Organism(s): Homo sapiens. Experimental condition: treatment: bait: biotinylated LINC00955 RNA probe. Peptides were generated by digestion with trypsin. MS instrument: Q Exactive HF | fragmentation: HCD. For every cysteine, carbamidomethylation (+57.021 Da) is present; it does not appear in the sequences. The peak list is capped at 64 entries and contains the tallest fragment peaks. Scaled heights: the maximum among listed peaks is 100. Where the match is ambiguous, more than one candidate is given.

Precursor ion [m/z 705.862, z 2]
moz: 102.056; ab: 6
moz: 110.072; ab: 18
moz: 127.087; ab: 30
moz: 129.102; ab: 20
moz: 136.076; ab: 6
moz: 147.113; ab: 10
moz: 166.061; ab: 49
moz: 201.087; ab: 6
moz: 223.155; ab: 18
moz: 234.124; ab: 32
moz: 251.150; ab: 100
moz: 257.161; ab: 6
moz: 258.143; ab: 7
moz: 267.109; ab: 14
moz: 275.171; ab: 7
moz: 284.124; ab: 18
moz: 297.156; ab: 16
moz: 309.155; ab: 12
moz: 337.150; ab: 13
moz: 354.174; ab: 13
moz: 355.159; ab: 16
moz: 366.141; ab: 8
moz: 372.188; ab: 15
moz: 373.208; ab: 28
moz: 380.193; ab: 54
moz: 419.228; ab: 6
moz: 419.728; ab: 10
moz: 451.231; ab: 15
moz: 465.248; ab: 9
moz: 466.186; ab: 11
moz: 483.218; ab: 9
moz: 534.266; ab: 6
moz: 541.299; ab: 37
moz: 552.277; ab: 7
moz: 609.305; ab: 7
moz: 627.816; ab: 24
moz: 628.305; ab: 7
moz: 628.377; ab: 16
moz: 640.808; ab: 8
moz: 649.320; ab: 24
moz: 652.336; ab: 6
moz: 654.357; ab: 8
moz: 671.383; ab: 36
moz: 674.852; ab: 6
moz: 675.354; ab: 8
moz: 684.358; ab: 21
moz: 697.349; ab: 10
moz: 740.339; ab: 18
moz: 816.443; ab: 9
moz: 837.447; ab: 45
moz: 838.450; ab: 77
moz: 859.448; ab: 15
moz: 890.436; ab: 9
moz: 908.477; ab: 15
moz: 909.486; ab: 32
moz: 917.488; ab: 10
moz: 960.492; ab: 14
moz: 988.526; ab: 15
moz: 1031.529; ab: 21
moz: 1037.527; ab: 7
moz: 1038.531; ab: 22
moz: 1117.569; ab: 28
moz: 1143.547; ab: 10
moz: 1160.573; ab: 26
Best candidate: IHEATGMPAGK(+43.01)QK (confidence 90%)
Modified residues: carbamylation on K11
Formula: C59H99N19O19S
Measured neutral mass: 1409.709 Da
Order taken from the database: P8-K11
Assignments: b2 251.15, b3 380.19, y6 671.38, y11 1160.57, y12(2+) 649.32, y10 1031.53, y1-18 129.10, imm H 110.07, b7 740.34, a2 223.16, y8 859.45, b4 451.23, y9 960.49, y11-17 1143.55, y1 147.11, precursor-17(2+) 697.35, y6-17 654.36, y12-17(2+) 640.81, b6 609.31, b5 552.28, y2-17 258.14, y2 275.17, imm E 102.06, b5-18 534.27, y2-18 257.16